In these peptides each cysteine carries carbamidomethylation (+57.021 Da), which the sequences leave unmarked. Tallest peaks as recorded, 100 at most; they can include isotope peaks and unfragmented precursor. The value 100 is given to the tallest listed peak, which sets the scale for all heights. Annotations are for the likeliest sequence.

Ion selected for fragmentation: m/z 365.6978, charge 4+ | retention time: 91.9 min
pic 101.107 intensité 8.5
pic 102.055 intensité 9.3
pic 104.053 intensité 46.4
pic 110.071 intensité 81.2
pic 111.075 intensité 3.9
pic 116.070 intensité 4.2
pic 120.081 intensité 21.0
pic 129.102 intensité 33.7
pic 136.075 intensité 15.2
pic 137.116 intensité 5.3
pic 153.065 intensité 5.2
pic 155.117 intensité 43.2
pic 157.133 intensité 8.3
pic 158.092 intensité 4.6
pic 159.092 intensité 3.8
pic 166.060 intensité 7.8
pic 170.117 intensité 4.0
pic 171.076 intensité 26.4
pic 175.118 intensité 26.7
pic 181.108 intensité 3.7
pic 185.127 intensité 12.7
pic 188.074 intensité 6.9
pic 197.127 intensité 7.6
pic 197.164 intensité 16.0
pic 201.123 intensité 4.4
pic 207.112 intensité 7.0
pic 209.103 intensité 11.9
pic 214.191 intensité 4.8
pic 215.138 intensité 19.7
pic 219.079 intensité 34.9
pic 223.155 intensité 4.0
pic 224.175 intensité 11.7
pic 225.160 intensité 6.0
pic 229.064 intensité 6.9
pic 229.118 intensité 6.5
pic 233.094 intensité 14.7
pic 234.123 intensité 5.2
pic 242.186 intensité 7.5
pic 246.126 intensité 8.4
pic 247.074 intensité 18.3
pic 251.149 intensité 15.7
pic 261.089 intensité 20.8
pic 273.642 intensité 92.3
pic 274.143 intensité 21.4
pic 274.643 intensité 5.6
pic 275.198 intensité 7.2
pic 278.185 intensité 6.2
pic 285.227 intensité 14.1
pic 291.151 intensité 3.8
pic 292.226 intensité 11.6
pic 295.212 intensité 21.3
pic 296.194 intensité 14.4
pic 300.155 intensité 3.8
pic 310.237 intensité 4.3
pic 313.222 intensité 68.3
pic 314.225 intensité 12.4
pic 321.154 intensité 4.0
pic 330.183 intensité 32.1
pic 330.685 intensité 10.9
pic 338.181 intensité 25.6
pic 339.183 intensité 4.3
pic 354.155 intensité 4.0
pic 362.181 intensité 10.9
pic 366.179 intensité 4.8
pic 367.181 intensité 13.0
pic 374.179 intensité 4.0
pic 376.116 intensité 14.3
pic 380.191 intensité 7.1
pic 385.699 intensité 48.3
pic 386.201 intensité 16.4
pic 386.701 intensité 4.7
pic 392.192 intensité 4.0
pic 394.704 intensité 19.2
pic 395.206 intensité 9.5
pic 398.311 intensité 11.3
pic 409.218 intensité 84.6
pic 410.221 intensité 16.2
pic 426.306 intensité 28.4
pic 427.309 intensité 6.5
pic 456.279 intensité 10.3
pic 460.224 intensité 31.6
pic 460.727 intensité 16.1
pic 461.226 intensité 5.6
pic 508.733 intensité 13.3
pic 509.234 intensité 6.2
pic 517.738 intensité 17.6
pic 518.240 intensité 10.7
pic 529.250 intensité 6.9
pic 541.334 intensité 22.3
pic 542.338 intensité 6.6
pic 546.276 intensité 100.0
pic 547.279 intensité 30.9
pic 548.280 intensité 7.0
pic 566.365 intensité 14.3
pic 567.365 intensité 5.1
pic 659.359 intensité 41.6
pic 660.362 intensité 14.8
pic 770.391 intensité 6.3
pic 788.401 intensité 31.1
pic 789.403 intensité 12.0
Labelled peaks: y(1) +R at 175.118, y(2) +Y at 338.181, y(3) +A at 409.218, y(4) +H at 546.276, y(4)^2+ at 273.642, y(5) +I at 659.359, y(5)^2+ at 330.183, y(6) +E at 788.401, y(6)^2+ at 394.704, y(7)^2+ +M at 460.224, y(8)^2+ +D at 517.738, b(2) +KL at 242.186, b(3) +A at 313.222, b(4) +L at 426.306, b(5) +D at 541.334, y(1)-17 at 158.092, y(2)-17 at 321.154, y(3)-17 at 392.192, y(4)-17 at 529.250, y(6)-18 at 770.391, y(6)-18^2+ at 385.699, y(8)-18^2+ at 508.733, b(2)-18 at 224.175, b(2)-17 at 225.160, b(3)-18 at 295.212, b(3)-17 at 296.194, a(1) at 101.107, a(2) at 214.191, a(3) at 285.227, a(4) at 398.311, internal LA-28 at 157.133, internal HA-28 at 181.108, internal LA at 185.127, internal LD-28 at 201.123, internal HA at 209.103, internal DM-28 at 219.079, internal IH-28 at 223.155, internal LD at 229.118, internal ME-28 at 233.094, internal DM at 247.074, internal IH at 251.149, internal ME at 261.089, internal ALD at 300.155, internal EIH-18 at 362.181, internal DME at 376.116, internal EIH at 380.191, Imm-E at 102.055, Imm-M at 104.053, Imm-H at 110.071, Imm-Y at 136.075, Imm-H isotope at 111.075, y(4)^2+ isotope at 274.143, y(4)^2+ 2nd isotope at 274.643, b(3) isotope at 314.225, y(5)^2+ isotope at 330.685, y(2) isotope at 339.183, y(6)-18^2+ isotope at 386.201, y(6)-18^2+ 2nd isotope at 386.701, y(6)^2+ isotope at 395.206, y(3) isotope at 410.221, b(4) isotope at 427.309, y(7)^2+ isotope at 460.727, y(7)^2+ 2nd isotope at 461.226, y(8)-18^2+ isotope at 509.234, y(8)^2+ isotope at 518.240, b(5) isotope at 542.338, y(4) isotope at 547.279, y(4) 2nd isotope at 548.280, y(5) isotope at 660.362, y(6) isotope at 789.403
Putative IDs:
* KLALDMEIHAYR: 99%
Formula: C65H106N18O18S; Intensity explained: 81%; Species: Homo sapiens; Observed mass: 1458.762 Da; Order not fixed by the main ion series: K1-L2

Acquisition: Taxon: Homo sapiens. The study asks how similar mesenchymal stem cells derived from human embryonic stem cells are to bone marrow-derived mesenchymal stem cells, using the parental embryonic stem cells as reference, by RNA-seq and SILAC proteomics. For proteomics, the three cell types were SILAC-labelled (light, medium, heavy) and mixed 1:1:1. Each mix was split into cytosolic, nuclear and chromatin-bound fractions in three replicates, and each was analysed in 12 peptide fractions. Recorded for this sample: material: cultured cells; method: SILAC triplex (light, medium, heavy), Q Exactive HCD DDA; mixed cell types: embryonic stem cells, embryonic stem cell-derived MSC, bone marrow-derived MSC; extract: chromatin-bound protein fraction; fraction: 8. Fragmentation method: HCD.